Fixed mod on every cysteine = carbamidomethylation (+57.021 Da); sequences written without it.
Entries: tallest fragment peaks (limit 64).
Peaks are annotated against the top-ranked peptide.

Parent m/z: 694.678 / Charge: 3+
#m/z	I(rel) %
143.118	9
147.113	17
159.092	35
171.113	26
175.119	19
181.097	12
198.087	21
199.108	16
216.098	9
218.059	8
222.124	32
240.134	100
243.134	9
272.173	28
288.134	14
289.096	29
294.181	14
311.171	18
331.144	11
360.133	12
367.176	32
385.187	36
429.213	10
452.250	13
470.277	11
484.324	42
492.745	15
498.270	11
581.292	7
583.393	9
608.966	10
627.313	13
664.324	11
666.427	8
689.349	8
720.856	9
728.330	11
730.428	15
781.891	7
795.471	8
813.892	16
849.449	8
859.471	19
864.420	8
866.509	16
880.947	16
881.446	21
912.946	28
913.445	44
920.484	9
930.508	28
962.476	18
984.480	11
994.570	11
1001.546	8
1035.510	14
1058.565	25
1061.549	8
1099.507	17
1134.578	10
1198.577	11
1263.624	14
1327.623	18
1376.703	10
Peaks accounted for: 147.113 [y1] | 159.092 [immonium W] | 240.134 [b2-18] | 294.181 [y2] | 367.176 [internal PTW-18] | 385.187 [internal PTW] | 429.213 [internal WIE] | 452.250 [y4] | 492.745 [y9^2] | 498.270 [internal PTWI] | 581.292 [y5] | 608.966 [y16^3] | 627.313 [internal PTWIE] | 720.856 [y13^2] | 728.330 [y6] | 781.891 [y14-64^2] | 813.892 [y14^2] | 849.449 [y8-64] | 864.420 [y15^2] | 880.947 [y16-64^2] | 881.446 [y16-64^2 13C] | 912.946 [y16^2] | 913.445 [y8] | 920.484 [y9-64] | 984.480 [y9] | 1035.510 [y10-64] | 1099.507 [y10] | 1134.578 [y11-64] | 1198.577 [y11] | 1263.624 [y12-64] | 1327.623 [y12] | 1376.703 [y13-64]
Peptide call: EKPTWIEVDAGKM(ox)EGTFK
ID confidence: high, 99%
Alternative assignments: none in contention
PTMs: oxidation on M13 | Formula: C93H144N22O30S | Theoretical neutral mass: 2081.0139 Da | Explained intensity: 54% | Cleavages seen: 14 of 17 | From protein: Small ribosomal subunit protein uS4 (rpsD, B6EPU8) | Protein's organism: Aliivibrio salmonicida | Precursor neutral mass: 2081.012 Da

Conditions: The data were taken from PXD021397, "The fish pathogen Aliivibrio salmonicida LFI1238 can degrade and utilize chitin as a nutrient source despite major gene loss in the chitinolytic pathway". Source organism: Aliivibrio salmonicida LFI1238. Sample details: strain: LFI1238; medium: minimal medium with 1% beta-chitin as sole carbon source; time: mid-exponential phase. The protease used was trypsin. Data were collected with HCD fragmentation on Q Exactive.